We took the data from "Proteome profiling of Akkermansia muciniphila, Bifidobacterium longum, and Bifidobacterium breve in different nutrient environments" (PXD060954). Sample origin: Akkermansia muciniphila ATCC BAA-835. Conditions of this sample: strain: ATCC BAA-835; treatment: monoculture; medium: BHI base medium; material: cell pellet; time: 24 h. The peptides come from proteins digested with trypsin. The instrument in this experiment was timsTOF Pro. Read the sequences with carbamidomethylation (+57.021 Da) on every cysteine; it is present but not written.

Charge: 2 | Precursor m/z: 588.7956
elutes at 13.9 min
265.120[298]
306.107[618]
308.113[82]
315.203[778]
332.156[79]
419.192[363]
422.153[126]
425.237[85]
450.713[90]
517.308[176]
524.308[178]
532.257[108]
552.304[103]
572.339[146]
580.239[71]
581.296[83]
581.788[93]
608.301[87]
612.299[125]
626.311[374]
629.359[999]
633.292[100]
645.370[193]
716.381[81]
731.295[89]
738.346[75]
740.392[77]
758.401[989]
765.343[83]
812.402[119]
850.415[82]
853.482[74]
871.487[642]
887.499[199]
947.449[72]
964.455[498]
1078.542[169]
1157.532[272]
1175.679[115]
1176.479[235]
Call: SW[Dioxidation]IEGSGLPAK
Confidence in the match: high
Chemical formula: C52H81N13O18; Calculated mass: 1175.5823 Da; Explained intensity: 52%; Bond coverage: 5 of 10; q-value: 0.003; Source protein: Arsenate reductase and related (Amuc_0237, B2UMD1); Residues: 45-55; Organism: Akkermansia muciniphila; Observed mass: 1175.577 Da; Residues whose order the peaks leave open: S1-W2, S6-L8, P9-K11
Explained peaks: 315.203 -> y3; 572.339 -> y6; 629.359 -> y7; 758.401 -> y8; 871.487 -> y9; 306.107 -> b2; 419.192 -> b3; 740.392 -> y8-H2O; 853.482 -> y9-H2O; 731.295 -> b7-H2O